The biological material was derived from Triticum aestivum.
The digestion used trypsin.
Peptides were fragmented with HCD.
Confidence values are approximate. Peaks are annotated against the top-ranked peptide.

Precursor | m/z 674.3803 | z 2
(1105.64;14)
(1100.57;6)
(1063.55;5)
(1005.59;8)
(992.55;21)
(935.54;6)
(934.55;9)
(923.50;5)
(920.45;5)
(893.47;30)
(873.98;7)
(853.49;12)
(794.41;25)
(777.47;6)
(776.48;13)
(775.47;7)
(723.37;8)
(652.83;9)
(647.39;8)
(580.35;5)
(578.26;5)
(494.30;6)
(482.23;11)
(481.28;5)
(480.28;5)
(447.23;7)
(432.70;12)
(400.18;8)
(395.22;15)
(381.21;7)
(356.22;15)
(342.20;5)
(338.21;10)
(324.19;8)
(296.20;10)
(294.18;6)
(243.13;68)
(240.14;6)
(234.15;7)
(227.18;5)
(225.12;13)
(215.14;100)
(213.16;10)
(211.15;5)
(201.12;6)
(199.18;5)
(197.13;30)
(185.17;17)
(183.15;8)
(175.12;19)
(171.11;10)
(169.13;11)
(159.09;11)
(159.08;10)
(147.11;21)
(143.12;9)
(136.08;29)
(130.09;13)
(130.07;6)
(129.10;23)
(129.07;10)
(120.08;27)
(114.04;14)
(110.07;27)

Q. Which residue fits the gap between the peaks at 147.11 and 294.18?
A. Gap 147.07: phenylalanine (F), residue mass 147.07.

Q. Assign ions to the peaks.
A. 147.11 [y1], 294.18 [y2], 494.30 [y4], 723.37 [y6], 794.41 [y7], 893.47 [y8], 992.55 [y9], 1105.64 [y10], 243.13 [b2], 356.22 [b3], 129.10 [y1-H2O], 130.09 [y1-NH3], 225.12 [b2-H2O], 338.21 [b3-H2O], 215.14 [a2], 143.12 [internal VA-CO], 171.11 [internal VA], 185.17 [internal IV-CO], 199.18 [internal II-CO], 201.12 [internal VT], 213.16 [internal IV], 227.18 [internal II], 400.18 [internal VAND], 120.08 [immonium F]

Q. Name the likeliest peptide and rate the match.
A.
#1 EIIVVANDVTFK (confidence 99%)
Likely interfering peptide: EIVASAPVVVFSK (2+, m/z 673.39): 234.15 [y2], 342.20 [b3], 381.21 [y3], 480.28 [y4], 775.47 [y7]